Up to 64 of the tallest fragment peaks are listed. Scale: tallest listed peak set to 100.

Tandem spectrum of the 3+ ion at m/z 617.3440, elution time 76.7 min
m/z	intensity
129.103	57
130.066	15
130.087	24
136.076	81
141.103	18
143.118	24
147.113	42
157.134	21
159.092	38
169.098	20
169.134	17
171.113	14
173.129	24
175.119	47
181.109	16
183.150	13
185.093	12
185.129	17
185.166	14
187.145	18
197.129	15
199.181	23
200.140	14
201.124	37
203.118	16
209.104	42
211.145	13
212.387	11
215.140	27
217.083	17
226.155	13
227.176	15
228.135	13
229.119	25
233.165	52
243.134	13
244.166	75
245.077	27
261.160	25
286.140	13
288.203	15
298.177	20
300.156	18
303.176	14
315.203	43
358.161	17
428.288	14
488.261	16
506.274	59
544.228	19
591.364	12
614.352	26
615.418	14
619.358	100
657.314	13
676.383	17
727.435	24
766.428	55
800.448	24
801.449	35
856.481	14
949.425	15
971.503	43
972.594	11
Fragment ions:
147.11,y1 +K
244.17,y2 +P
315.20,y3 +A
428.29,y4 +I
614.35,y6 +DA
727.44,y7 +I
856.48,y8 +E
971.50,y9 +D
209.10,b2 +HA
506.27,b5 +PSI
619.36,b6 +I
766.43,b7 +F
129.10,y1-H2O
130.09,y1-NH3
226.16,y2-H2O
298.18,y3-NH3
488.26,b5-H2O
181.11,a2
591.36,a6
300.16,internal IDA
358.16,internal LDE
Candidate: HAPSIIFLDEIDAIAPK
Probability: 99%
Elemental formula: C86H136N20O25
Calculated mass: 1848.9985 Da
Mass error: +6.3 ppm
Explained intensity: 44%
Bonds covered: 12 of 16
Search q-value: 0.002
Order not shown by the fragments: H1-A2, P3-I5, D12-A13

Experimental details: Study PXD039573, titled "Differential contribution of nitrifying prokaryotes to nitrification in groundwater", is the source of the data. Sample details: material: groundwater filter biomass (0.2 µm); setting: karstic carbonate rock aquifer groundwater; extract: phenol-chloroform protein extract, in-gel tryptic digest. The proteins were cleaved with trypsin. The instrument was Q Exactive HF, and the fragmentation method was HCD.